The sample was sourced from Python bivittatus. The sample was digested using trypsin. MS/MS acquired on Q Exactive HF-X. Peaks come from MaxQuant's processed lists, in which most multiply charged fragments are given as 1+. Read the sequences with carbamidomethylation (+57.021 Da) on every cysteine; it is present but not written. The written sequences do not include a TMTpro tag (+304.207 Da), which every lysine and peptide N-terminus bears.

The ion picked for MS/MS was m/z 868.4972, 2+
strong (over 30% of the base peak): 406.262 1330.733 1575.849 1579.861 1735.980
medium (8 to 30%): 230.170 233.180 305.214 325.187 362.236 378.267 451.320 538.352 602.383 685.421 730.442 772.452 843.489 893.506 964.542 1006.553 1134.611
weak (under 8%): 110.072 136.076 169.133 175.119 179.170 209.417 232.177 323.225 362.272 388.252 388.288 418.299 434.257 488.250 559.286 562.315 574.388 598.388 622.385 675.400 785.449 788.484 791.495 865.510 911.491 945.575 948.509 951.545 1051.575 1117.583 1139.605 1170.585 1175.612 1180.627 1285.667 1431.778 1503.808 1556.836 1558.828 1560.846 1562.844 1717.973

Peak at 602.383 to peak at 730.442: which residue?
The residue mass of glutamine (Q) is 128.059, which matches the gap of 128.059.

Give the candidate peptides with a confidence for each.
{"TPVQYASFSK": "99%"}

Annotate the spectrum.
precursor (1735.980), b(1) (406.262), y(9) (1330.733), y(1) (451.320), y(4) (772.452), tag ion (305.214), y(2) (538.352), y(5) (843.489), y(6) (1006.553), b(4) (730.442), b(3) (602.383), a(1) (378.267), y(3) (685.421), b(5) (893.506), b(6) (964.542), y(7) (1134.611), internal PVQ (325.187), b(7) (1051.575), a(3) (574.388), b(9) (1285.667), y(7)-NH3 (1117.583), b(8)-H2O (1180.627), imm. Y (136.076), a(5) (865.510), internal PVQY (488.250), internal PVQYA (559.286)

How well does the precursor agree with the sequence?
The deviation from the calculated m/z of 868.4974 is -0.2 ppm.

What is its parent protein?
GTP-binding protein 8 (GTPBP8, A0A9F5MRG5), residues 31 to 40.

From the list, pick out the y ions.
y1, y2, y3, y4, y5, y6, y7 and y9.

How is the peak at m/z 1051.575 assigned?
That's b(7) at m/z 1051.575, in other words the first 7 residues (TPVQYAS), charge 1+.